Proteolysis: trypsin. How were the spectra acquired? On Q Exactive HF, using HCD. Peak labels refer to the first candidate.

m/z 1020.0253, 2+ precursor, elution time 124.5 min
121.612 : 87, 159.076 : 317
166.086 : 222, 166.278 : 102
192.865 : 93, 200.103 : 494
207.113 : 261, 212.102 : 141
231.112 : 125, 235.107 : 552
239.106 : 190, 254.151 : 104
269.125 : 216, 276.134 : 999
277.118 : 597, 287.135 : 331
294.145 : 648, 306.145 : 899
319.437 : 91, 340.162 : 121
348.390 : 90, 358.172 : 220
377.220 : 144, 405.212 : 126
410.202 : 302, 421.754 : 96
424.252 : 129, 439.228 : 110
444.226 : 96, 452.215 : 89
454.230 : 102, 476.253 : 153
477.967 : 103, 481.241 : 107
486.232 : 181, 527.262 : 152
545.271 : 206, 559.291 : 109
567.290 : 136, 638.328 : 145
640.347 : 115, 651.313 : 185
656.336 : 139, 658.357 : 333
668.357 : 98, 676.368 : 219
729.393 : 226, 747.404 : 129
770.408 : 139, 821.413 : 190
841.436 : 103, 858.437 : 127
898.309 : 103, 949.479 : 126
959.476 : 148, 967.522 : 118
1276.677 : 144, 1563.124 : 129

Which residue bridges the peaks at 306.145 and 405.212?
The gap comes to 99.067. The residue that fits is valine (V), residue mass 99.068.

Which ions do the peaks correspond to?
internal-GT: 159.076
y1: 166.086
internal-AQ: 200.103
a2: 207.113
b2: 235.107
internal-SAQ-H2O: 269.125
y2-H2O: 276.134
y2-NH3: 277.118
internal-SAQ: 287.135
y2: 294.145
b3: 306.145
internal-ASAQ: 358.172
a4: 377.220
b4: 405.212
b5-H2O: 444.226
y4: 452.215
b6-H2O: 545.271
y7: 651.313
b7-H2O: 658.357
b7: 676.368
b8-H2O: 729.393
b8: 747.404
y9: 821.413
b9-H2O: 858.437
y10: 949.479
b10-H2O: 959.476

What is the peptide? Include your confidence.
SFAVGTLAETIQGLGAASAQF, very high

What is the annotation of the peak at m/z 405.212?
The annotation at m/z 405.212 is b4, which stands for the first 4 residues (SFAV), charge 1+.

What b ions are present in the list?
b2, b3, b4, b7 and b8.